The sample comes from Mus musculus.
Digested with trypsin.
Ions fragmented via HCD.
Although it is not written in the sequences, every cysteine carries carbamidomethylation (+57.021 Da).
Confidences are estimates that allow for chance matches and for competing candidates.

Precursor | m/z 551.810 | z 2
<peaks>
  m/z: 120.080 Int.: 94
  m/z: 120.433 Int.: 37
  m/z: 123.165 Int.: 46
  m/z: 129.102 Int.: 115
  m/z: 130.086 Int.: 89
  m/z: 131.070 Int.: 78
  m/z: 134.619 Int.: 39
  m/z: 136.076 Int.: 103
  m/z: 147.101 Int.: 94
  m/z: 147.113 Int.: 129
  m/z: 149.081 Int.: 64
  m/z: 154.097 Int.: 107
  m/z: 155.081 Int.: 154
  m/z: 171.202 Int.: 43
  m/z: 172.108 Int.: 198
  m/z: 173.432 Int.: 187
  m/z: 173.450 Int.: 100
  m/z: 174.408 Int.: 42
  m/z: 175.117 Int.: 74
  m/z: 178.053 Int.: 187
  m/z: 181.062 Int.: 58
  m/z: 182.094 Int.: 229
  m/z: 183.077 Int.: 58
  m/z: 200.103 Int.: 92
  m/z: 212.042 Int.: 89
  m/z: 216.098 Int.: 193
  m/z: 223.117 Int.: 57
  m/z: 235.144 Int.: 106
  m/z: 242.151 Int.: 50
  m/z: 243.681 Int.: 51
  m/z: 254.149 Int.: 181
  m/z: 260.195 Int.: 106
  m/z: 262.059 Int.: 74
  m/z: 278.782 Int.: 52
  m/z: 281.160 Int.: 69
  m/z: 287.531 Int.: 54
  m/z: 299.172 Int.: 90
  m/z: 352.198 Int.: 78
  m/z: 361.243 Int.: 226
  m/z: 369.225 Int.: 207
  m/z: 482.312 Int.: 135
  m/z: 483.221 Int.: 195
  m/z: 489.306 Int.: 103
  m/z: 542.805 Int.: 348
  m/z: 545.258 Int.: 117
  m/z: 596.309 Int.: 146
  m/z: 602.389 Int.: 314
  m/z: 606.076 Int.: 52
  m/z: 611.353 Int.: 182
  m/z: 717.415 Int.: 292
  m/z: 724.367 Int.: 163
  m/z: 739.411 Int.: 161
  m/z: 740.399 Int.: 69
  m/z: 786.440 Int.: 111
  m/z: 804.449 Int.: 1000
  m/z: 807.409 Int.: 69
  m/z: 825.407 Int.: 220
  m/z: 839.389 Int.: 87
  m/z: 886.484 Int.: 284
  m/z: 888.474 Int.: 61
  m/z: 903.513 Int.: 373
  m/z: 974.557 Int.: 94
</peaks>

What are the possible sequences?
* QAVSDLQTLK | near certain, 99%

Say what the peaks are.
804.449: y7, 903.513: y8, 542.805: parent-H2O++, 602.389: y5, 717.415: y6, 886.484: y8-NH3, 182.094: b2-H2O, 361.243: y3, 825.407: b8-H2O, 172.108: a2, 483.221: b5-H2O, 724.367: b7-H2O, 596.309: b6-H2O, 147.113: y1, 129.102: y1-H2O, 786.440: y7-H2O, 260.195: y2, 489.306: y4, 974.557: y9, 200.103: b2, 299.172: b3, 130.086: y1-NH3, 281.160: b3-H2O, 183.077: b2-NH3, 242.151: LQ internal

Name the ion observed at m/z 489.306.
The peak at m/z 489.306 belongs to y4, i.e. the last 4 residues (QTLK), charge 1+.